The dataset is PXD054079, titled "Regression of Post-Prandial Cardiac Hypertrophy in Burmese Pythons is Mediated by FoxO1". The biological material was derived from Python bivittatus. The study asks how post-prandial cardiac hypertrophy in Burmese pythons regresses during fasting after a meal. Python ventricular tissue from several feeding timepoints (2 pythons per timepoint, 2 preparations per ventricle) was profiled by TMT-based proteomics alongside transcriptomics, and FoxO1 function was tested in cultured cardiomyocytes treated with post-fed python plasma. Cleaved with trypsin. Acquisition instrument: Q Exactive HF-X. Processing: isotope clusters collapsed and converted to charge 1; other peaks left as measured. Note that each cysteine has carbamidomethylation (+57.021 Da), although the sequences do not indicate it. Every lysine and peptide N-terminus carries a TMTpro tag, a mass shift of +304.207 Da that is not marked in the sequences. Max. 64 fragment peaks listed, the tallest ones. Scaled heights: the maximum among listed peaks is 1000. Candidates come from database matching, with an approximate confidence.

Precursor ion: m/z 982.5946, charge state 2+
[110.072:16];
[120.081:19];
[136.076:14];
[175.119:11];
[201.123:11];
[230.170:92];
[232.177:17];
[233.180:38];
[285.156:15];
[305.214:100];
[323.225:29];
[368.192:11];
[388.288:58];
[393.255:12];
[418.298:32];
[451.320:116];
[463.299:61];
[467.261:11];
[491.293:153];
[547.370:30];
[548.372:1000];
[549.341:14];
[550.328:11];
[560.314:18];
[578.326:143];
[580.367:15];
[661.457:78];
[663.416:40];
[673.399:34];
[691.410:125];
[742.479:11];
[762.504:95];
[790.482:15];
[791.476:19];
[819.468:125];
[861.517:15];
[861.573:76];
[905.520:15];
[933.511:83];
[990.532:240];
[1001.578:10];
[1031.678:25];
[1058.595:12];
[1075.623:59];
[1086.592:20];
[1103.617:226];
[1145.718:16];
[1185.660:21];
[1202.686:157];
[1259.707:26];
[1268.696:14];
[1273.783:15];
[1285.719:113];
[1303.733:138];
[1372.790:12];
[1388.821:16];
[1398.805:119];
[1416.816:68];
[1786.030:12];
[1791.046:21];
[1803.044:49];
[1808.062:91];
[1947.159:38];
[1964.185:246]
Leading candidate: WSIQNGIVTIPK (very high, 99%)
Calculated monoisotopic mass: 1963.1752 Da | Backbone bonds with an ion: 11 of 11 | From protein: Uncharacterized oxidoreductase ZK1290.5-like isoform X1 (LOC103049047, A0A9F3QSR9) | Residues: 246-257 | Taxon: Python bivittatus | Precursor neutral mass: 1963.175 Da
Fragment ions:
  201.12 int SI
  285.16 int NGI
  305.21 cleaved tag
  451.32 y1
  463.30 a1
  491.29 b1
  548.37 y2
  550.33 a2
  560.31 b2-18
  578.33 b2
  661.46 y3
  663.42 a3
  673.40 b3-18
  691.41 b3
  762.50 y4
  791.48 a4
  819.47 b4
  861.57 y5
  905.52 a5
  933.51 b5
  990.53 b6
  1031.68 y7
  1075.62 a7
  1086.59 b7-17
  1103.62 b7
  1145.72 y8
  1185.66 b8-17
  1202.69 b8
  1273.78 y9
  1285.72 b9-18
  1303.73 b9
  1388.82 a10
  1398.81 b10-18
  1416.82 b10
  1964.19 precursor